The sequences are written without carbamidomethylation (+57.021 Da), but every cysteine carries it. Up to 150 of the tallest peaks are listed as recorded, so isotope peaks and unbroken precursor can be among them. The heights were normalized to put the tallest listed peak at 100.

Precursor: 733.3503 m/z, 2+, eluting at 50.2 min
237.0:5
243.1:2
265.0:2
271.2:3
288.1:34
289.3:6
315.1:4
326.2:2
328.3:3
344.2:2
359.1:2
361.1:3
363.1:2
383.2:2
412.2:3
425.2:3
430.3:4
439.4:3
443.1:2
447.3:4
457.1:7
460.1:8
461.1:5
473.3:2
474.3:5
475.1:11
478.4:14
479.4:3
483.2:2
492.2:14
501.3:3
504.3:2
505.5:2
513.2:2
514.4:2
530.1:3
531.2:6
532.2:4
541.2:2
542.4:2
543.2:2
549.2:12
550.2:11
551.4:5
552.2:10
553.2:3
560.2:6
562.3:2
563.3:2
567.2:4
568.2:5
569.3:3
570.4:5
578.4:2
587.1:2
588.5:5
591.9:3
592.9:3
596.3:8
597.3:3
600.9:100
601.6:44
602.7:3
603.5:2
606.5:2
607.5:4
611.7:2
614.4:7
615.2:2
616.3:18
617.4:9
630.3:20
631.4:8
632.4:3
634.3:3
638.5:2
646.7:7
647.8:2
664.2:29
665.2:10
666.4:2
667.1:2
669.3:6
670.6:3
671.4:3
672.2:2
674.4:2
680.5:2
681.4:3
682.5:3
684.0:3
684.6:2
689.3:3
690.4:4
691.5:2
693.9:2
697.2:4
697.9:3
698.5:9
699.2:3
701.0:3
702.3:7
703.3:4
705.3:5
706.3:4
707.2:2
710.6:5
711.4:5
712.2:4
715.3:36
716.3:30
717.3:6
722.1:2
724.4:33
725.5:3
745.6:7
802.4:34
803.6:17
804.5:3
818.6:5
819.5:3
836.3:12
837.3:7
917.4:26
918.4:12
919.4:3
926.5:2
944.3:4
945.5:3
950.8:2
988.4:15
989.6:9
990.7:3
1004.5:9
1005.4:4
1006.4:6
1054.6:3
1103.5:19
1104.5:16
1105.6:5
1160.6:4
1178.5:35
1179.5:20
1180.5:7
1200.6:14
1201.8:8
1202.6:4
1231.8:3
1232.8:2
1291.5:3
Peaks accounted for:
mz,ion
288.1,y2
363.1,b3
478.4,b4
479.4,b4 iso1
531.2,b5-H2O
549.2,b5
552.2,y11 2+
616.3,y12 2+
630.3,y6
631.4,y6 iso1
664.2,b6
665.2,b6 iso1
724.4,parent-H2O 2+
802.4,y8
803.6,y8 iso1
836.3,b8
837.3,b8 iso1
917.4,y9
918.4,y9 iso1
988.4,y10
1006.4,b10
1103.5,y11
1104.5,y11 iso1
1178.5,b12
1179.5,b12 iso1
1291.5,b13
Matches:
  SFKDAN(+0.98)GDGIGDIR | firm
Formula: C61H96N18O24
Precursor error: +1.1 ppm
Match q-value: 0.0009
Source protein: oligo-1,6-glucosidase (HNR31_001490, A0A7W0C023)
Residues: 18-31
Species: Thermaerobacillus caldiproteolyticus
Measured neutral mass: 1464.686 Da
Order not shown by the fragments: S1-F2, G7-D8, G9-I10, G11-D12

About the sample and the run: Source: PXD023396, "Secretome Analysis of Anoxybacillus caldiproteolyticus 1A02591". Species sampled: Thermaerobacillus caldiproteolyticus. Digestion of the proteins employed trypsin. The peptide ions were fragmented by CID; the mass spectrometer was LTQ Orbitrap Elite. Fragments were measured at unit resolution, so match them within 0.5 m/z.